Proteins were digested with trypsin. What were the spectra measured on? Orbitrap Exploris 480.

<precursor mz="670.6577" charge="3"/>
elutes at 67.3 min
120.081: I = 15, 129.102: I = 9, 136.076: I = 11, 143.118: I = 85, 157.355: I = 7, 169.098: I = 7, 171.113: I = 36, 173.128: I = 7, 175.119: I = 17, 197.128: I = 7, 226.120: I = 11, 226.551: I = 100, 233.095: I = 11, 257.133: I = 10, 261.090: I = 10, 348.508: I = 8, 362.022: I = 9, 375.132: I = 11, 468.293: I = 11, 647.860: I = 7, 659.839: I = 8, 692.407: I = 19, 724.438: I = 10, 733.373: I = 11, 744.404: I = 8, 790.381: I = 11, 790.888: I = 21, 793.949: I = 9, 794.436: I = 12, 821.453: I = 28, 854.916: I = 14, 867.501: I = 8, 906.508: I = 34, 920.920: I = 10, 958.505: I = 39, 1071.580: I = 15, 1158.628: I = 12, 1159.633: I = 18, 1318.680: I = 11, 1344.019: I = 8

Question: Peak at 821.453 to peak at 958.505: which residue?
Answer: Subtraction gives 137.052, which matches the residue mass of histidine (H) (137.059).

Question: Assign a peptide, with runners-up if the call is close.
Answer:
- AVMENFC[Carbamidomethyl]SLHEAGLLYR - 99%

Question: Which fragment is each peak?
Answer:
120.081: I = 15 [immonium F], 129.102: I = 9 [?], 136.076: I = 11 [immonium Y], 143.118: I = 85 [a2], 157.355: I = 7 [?], 169.098: I = 7 [?], 171.113: I = 36 [b2], 173.128: I = 7 [?], 175.119: I = 17 [y1], 197.128: I = 7 [?], 226.120: I = 11 [?], 226.551: I = 100 [?], 233.095: I = 11 [int. ME-CO], 257.133: I = 10 [?], 261.090: I = 10 [int. ME], 348.508: I = 8 [?], 362.022: I = 9 [?], 375.132: I = 11 [int. MEN], 468.293: I = 11 [?], 647.860: I = 7 [?], 659.839: I = 8 [y11(2+)], 692.407: I = 19 [y6], 724.438: I = 10 [?], 733.373: I = 11 [y12(2+)], 744.404: I = 8 [?], 790.381: I = 11 [y13(2+)], 790.888: I = 21 [y13(2+) iso1], 793.949: I = 9 [?], 794.436: I = 12 [?], 821.453: I = 28 [y7], 854.916: I = 14 [y14(2+)], 867.501: I = 8 [?], 906.508: I = 34 [?], 920.920: I = 10 [?], 958.505: I = 39 [y8], 1071.580: I = 15 [y9], 1158.628: I = 12 [y10], 1159.633: I = 18 [y10 iso1], 1318.680: I = 11 [y11], 1344.019: I = 8 [?]

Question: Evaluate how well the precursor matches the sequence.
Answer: The m/z should be 670.6572 in theory, so the error is +0.7 ppm.

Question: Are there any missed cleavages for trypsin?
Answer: Count: 0.

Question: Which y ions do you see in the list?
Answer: y1, y6, y7, y8, y9, y10, y11, y12, y13 and y14.